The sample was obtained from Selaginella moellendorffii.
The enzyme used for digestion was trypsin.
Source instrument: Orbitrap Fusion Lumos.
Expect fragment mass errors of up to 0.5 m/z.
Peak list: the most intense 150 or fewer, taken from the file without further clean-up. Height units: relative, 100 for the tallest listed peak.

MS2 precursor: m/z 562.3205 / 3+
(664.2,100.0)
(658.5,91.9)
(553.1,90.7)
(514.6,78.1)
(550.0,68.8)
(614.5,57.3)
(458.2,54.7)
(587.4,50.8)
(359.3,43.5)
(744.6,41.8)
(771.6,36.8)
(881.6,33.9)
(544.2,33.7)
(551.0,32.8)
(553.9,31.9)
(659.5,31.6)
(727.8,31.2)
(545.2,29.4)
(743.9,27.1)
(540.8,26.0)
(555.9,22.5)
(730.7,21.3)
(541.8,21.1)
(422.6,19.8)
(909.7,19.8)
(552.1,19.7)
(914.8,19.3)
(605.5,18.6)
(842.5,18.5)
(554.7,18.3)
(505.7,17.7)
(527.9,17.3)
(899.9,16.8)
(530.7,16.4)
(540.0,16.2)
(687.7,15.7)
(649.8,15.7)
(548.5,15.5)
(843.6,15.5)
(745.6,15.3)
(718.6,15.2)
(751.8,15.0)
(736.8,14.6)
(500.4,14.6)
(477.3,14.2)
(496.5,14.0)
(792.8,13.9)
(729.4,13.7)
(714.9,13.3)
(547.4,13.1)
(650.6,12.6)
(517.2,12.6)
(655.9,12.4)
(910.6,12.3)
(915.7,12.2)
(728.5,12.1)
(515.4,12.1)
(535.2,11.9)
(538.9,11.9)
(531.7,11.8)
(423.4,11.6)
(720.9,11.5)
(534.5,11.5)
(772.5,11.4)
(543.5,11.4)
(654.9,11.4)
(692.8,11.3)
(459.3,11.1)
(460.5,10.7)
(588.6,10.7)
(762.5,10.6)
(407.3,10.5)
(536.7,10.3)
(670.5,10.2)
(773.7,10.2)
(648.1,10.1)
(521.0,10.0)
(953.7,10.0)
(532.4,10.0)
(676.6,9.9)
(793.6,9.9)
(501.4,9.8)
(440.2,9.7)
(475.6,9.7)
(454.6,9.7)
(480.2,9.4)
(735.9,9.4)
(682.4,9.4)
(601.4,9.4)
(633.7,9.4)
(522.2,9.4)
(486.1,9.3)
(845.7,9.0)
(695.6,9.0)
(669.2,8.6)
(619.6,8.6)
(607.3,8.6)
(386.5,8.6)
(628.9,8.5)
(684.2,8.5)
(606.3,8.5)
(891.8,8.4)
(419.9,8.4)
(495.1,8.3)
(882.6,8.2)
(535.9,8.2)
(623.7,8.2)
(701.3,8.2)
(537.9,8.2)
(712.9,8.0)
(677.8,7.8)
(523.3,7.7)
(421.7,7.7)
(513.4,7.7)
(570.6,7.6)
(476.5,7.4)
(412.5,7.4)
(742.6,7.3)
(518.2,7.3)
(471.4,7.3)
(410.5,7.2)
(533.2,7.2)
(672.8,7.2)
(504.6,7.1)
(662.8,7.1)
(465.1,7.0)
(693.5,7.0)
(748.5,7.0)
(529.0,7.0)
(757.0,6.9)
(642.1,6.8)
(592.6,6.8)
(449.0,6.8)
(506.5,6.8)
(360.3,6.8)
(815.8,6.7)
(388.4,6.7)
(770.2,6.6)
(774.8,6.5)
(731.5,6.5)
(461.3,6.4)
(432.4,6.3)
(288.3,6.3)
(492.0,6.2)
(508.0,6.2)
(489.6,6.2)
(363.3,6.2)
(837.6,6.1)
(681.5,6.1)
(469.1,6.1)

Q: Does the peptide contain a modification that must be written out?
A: No, none.

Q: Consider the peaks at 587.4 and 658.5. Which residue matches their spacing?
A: They sit 71.1 apart, and that matches alanine (A) (residue mass 71.0).

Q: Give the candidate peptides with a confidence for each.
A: KVVSSTGALALAEVPDK
Confidence: confident, 99%
Other candidates: -

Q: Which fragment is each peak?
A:
  359.3 y3
  360.3 y3 13C
  422.6 b9++
  458.2 b10++
  514.6 b11++
  550.0 b12++
  587.4 y5
  588.6 y5 13C
  614.5 b13++
  658.5 y6
  664.2 b14++
  771.6 y7
  772.5 y7 13C

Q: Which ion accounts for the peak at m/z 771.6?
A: The identity of the m/z 771.6 peak is y7: the last 7 residues (LAEVPDK), charge 1+.